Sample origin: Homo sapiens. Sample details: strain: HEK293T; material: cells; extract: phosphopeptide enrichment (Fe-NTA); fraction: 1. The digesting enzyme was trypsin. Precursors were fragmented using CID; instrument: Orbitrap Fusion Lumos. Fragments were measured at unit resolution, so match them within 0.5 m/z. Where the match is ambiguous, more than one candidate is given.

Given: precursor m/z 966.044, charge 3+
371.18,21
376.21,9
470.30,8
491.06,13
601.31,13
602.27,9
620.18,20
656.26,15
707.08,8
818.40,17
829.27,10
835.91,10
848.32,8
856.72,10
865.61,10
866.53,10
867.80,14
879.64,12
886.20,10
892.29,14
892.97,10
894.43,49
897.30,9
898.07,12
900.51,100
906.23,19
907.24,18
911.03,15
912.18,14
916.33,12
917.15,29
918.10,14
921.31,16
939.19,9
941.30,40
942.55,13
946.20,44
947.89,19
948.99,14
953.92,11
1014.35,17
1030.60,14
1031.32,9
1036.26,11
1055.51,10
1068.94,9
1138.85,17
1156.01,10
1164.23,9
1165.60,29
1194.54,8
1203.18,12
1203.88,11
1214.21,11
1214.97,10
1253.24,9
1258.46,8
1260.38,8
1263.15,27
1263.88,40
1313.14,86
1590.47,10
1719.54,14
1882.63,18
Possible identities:
- (ac)-SDFVESEAEES(ph)EEEYNDEGEVVPR, confident, 99%
Modified residues: acetylation on the N-terminus and phosphorylation on S11
Formula: C117H171N28O56P
Calculated mass: 2895.1131 Da
Share of listed intensity explained: 47%
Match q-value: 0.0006
Protein's organism: Homo sapiens
Measured neutral mass: 2895.110 Da
Residues whose order the peaks leave open: S1-F3, A8-E9, S11-E13, D17-E18, G19-E20, P23-R24
Peaks accounted for: {"y8": 900.51, "b22++": 1313.14, "y16-H3PO4++": 946.20, "b21++ or b22-H3PO4++": 1263.88, "y3": 371.18, "b5": 620.18, "b15": 1882.63, "b7-H2O": 818.40, "y19++": 1138.85, "y9": 1014.35, "y6": 656.26, "b14": 1719.54, "b4": 491.06, "b9": 1036.26, "b20++ or b21-H3PO4++": 1214.21, "y20++ or y21-H3PO4++": 1203.88, "y14++": 866.53, "b13": 1590.47, "b15-H3PO4++": 892.97, "y21++": 1253.24, "y17++": 1031.32, "y20-H2O++": 1194.54, "b6": 707.08, "y4": 470.30}